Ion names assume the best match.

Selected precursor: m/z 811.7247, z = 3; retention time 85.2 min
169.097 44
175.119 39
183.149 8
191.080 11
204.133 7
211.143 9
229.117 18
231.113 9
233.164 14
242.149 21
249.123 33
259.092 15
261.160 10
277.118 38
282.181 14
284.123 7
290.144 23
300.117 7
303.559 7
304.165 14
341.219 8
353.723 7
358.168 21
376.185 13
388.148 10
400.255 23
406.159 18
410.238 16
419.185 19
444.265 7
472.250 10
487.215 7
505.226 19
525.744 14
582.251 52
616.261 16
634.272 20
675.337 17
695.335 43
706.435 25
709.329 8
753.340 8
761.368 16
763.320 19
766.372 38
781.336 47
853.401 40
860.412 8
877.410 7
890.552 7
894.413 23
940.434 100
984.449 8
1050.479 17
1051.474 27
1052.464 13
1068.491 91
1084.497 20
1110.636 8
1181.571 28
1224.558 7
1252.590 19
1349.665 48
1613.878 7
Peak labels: y1 175.119, y2 290.144, y3 419.185, y4 582.251, y5 695.335, y6 766.372, y7 853.401, y8 940.434, y9 1068.491, y12 1349.665, y12++ 675.337, b2 277.118, b3 376.185, b4 505.226, b5 634.272, b6 781.336, b7 894.413, b8 1084.497, b10 1252.590, y9-H2O 1050.479, y9-NH3 1051.474, y9-H2O++ 525.744, y13-H2O++ 761.368, b4-H2O 487.215, b5-H2O 616.261, b6-H2O 763.320, a2 249.123, a6 753.340, int PA 169.097, int VE 229.117, int FI-CO 233.164, int IQ 242.149, int EE 259.092, int FI 261.160, int PAI 282.181, int IW(+3.99) 304.165, int EEF-H2O 388.148, int EEF 406.159, int PAIQ 410.238
Peptide matches: {"EFVEEFIW(+3.99)PAIQSSALYEDR": "90%"}
Molecular formula: C112H161N25O36
Monoisotopic mass: 2432.1536 Da
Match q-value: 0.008
Neutral mass: 2432.152 Da
Order not shown by the fragments: E1-F2, P9-A10

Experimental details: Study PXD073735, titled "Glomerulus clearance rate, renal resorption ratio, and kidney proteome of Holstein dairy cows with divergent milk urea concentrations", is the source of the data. The analysed material came from Bos taurus. Cleaved with trypsin. The instrument used was Q Exactive HF.